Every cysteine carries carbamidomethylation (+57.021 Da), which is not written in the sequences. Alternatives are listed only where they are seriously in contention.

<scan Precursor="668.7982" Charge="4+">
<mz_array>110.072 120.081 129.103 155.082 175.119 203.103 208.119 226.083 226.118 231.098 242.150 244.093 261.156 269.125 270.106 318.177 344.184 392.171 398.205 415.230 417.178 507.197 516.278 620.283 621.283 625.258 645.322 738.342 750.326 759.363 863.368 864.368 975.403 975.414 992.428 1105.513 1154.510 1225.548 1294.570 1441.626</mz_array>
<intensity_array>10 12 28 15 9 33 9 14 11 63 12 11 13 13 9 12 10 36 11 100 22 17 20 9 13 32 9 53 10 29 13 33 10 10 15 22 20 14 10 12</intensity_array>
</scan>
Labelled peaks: 261.156 [y2+ +NK], 318.177 [y3+ +G], 415.230 [y4+ +P], 208.119 [y4++], 516.278 [y5+ +T], 645.322 [y6+ +E], 759.363 [y7+ +N], 625.258 [b5+], 738.342 [b6+ +L], 1154.510 [b10+], 1225.548 [b11+ +A], 1441.626 [b13+ +SE], 129.103 [y1-H2O+], 398.205 [y4-NH3+], 226.118 [b2-H2O+], 1294.570 [b12-H2O+], 155.082 [internal PG], 203.103 [internal ET-CO], 226.083 [internal EN-H2O], 231.098 [internal ET], 244.093 [internal EN], 269.125 [internal PGN], 417.178 [internal PGFD], 110.072 [immonium H], 120.081 [immonium F]
Putative IDs: {"DKEDHLPGFDASEENTQNETPGNK": 0.90}
Mods: none; Theoretical neutral mass: 2671.1634 Da; Precursor error: +0.1 ppm; Intensity explained: 72%; Cleavages seen: 11 of 23; From protein: RNA helicase (SFRICE_012587, A0A2H1VTB7); Organism: Spodoptera frugiperda; Stretches of unproven order: D1-H5, P7-D10, S12-E13, E14-Q17, N23-K24

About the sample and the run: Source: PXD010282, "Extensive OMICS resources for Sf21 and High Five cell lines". The study's record names Spodoptera frugiperda and Trichoplusia ni. Sample details: strain: Sf21; material: cells; extract: tryptic peptides, high pH reversed-phase prefractionated; method: MaxQuant Andromeda peak list, HCD FTMS. Protease: trypsin. Fragment m/z values are singly charged equivalents where a charge could be assigned, and as recorded otherwise.